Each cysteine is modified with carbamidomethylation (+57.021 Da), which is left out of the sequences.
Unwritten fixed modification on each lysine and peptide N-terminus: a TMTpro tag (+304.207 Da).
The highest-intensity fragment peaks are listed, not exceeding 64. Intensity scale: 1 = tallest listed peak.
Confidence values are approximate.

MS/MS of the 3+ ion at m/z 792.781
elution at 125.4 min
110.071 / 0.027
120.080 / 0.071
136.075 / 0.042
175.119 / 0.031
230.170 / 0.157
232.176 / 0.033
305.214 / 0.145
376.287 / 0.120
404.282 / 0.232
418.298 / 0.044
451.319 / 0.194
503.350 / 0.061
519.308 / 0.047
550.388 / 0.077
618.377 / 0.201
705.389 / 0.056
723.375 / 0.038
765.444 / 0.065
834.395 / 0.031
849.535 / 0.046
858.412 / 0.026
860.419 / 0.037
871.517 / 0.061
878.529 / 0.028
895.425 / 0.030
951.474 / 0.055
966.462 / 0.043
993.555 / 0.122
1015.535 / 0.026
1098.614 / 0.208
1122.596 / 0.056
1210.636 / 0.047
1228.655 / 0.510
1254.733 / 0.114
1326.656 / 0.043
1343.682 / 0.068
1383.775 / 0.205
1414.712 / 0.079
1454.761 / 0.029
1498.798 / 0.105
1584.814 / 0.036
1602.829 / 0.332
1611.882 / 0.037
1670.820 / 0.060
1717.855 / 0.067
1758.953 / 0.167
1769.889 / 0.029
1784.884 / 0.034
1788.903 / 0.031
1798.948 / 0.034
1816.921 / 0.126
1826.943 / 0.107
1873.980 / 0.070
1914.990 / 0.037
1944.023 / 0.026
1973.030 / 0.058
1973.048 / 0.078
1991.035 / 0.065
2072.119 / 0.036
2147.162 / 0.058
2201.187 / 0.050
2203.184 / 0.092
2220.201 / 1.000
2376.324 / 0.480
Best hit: unknown
Precursor neutral mass: 2375.321 Da

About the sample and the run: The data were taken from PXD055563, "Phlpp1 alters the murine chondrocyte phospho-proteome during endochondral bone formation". The sample was sourced from Mus musculus. The sample was digested using trypsin. The instrument was Orbitrap Fusion Lumos.